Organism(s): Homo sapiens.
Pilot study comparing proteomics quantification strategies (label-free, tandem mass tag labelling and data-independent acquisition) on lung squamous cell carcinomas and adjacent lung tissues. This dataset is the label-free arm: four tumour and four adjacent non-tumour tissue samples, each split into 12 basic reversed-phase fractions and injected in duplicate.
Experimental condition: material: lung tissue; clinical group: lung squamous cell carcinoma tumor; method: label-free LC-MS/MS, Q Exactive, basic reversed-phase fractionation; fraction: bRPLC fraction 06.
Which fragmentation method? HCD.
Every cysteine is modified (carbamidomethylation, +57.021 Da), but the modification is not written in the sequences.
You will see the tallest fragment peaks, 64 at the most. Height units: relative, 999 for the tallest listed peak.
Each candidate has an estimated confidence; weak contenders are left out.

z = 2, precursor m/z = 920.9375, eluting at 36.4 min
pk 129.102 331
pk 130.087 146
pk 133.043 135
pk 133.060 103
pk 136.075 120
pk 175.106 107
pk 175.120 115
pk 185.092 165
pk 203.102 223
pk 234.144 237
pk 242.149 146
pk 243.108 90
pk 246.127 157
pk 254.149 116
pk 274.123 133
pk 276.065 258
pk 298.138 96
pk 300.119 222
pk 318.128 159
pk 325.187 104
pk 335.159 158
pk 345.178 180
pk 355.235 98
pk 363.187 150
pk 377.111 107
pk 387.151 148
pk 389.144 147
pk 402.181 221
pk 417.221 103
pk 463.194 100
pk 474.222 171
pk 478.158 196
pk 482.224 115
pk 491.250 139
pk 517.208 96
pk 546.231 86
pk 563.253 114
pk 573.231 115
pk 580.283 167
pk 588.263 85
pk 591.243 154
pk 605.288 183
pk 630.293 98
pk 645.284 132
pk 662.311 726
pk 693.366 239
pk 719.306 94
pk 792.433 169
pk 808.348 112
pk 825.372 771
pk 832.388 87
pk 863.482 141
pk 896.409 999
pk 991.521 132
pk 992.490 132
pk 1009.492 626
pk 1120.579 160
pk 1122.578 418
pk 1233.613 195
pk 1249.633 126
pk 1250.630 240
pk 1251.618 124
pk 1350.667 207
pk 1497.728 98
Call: TTDCLQILAYGNQESK
Assignment confidence: 50%
Next best: TTDCLQLLAYGNQESK (prob. 50%)
I/L variants: identical fragment masses.
Measured neutral mass: 1839.860 Da
Labelled peaks, taking the likeliest candidate:
ion	m/z
y2	234.14
y3	363.19
y4	491.25
y5	605.29
y6	662.31
y7	825.37
y8	896.41
y9	1009.49
y10	1122.58
y11	1250.63
b2	203.10
b3	318.13
b4	478.16
b5	591.24
b6	719.31
b7	832.39
y1-H2O	129.10
y1-NH3	130.09
y3-H2O	345.18
y4-NH3	474.22
y5-NH3	588.26
y6-NH3	645.28
y7-NH3	808.35
y11-NH3	1233.61
b2-H2O	185.09
b3-H2O	300.12
b5-H2O	573.23
a2	175.11
a5	563.25
internal-LQ	242.15
internal-NQ	243.11
internal-CL-CO	246.13
internal-CL	274.12
internal-DC	276.07
internal-LQI	355.24
internal-TDC	377.11
internal-CLQ	402.18
internal-YGNQ	463.19
internal-DCLQ	517.21
immonium C(cam)	133.04
immonium Y	136.08